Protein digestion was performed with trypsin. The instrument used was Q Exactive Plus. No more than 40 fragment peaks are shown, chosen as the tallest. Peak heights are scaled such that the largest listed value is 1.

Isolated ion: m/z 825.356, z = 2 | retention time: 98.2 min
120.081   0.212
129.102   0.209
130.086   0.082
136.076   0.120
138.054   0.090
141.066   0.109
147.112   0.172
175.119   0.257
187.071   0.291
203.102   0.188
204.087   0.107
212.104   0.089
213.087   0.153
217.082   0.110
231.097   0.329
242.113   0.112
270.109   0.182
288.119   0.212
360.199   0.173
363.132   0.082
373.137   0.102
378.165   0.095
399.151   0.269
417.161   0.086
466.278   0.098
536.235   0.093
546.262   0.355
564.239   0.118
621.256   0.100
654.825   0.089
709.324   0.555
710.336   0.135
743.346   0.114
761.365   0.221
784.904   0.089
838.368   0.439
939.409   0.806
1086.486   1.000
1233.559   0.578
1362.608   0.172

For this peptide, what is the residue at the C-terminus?
Arginine, written R.

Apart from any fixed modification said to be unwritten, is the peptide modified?
The answer is no.

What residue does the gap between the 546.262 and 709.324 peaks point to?
A residue mass of 163.063, that of tyrosine (Y), matches the observed gap of 163.062.

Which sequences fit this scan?
GETEFFTEYGEANR (99%)

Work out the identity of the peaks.
120.08 F immonium
136.08 Y immonium
175.12 y1
187.07 b2
203.10 internal ET-CO
213.09 internal ET-H2O
231.10 internal ET
270.11 b3-H2O
288.12 b3
360.20 y3
378.17 internal TEF
399.15 b4-H2O
417.16 b4
546.26 y5
709.32 y6
838.37 y7
939.41 y8
1086.49 y9
1233.56 y10
1362.61 y11

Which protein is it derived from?
Mitogen-activated protein kinase 8 (MPK8, Q9LM33), residues 90 to 103 (shared; other genes: 2).

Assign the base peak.
Identity of m/z 1086.486: y9 - the last 9 residues (FTEYGEANR), charge 1+.

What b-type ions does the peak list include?
b2, b3 and b4.